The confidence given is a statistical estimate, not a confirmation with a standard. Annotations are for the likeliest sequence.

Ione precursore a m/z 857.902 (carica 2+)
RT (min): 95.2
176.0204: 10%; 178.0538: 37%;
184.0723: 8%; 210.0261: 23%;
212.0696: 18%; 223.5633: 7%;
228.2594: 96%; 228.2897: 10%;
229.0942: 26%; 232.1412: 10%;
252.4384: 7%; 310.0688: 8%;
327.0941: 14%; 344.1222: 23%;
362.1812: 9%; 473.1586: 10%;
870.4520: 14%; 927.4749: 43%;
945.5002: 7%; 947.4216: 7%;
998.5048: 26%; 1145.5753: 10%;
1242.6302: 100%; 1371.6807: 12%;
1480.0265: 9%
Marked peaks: 232.1412 -> y2, 870.4520 -> y7, 927.4749 -> y8, 998.5048 -> y9, 1145.5753 -> y10, 1242.6302 -> y11, 1371.6807 -> y12, 229.0942 -> b2, 344.1222 -> b3, 473.1586 -> b4, 212.0696 -> b2-NH3, 327.0941 -> b3-NH3
Proposed peptide: NNDEPFAGYFSQIGR
Conf.: highly likely, 90%
Not ruled out: n/a
Modifications: none; Molecular formula: C76H107N21O25; Calculated mass: 1713.7747 Da; Intensity explained: 56%; Bonds covered: 8 of 14

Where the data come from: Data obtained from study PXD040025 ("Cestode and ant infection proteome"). Organism: Temnothorax nylanderi. Protein cleavage by trypsin. Note that the data were acquired on Q Exactive HF with HCD fragmentation.